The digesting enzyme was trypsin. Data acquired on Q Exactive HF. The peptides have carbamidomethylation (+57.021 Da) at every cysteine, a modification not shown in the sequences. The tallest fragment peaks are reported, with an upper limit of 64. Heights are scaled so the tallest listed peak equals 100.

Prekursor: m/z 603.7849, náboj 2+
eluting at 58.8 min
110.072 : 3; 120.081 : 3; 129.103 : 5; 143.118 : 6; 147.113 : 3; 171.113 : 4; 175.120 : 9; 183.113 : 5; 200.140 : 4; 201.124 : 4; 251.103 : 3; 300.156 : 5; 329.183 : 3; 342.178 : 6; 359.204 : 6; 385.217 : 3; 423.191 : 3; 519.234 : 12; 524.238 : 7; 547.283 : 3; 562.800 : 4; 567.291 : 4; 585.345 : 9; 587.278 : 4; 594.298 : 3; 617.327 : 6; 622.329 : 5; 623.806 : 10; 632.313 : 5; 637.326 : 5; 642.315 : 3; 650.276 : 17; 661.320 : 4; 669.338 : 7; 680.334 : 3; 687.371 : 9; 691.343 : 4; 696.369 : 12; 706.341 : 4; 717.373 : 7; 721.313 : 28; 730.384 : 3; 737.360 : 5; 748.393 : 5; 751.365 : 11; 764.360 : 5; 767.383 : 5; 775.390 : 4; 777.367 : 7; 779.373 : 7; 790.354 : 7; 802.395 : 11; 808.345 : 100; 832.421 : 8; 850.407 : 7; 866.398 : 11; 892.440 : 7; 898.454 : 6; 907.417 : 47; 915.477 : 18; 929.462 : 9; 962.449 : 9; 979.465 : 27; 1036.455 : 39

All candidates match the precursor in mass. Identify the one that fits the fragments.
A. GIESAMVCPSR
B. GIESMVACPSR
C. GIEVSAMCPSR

The peptide is GIEVSAMCPSR (C). Looking at matched b and y ions, we get 7 for A, 7 for B and 10 for C.

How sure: 99%
Fragment assignments: {"a2+": 143.118, "b2+": 171.113, "y1+": 175.120, "b3+": 300.156, "y3-NH3+": 342.178, "y3+": 359.204, "y4+": 519.234, "y5+": 650.276, "y6+": 721.313, "y7+": 808.345, "y8+": 907.417, "y9+": 1036.455}
Further peaks fit a co-eluting peptide: QVLDNLTM[Oxidation]EK, 2+, precursor 603.81. Ions: y1+ 147.113, y3+ 423.191, y4+ 524.238, y5+ 637.326, y6+ 751.365, y7+ 866.398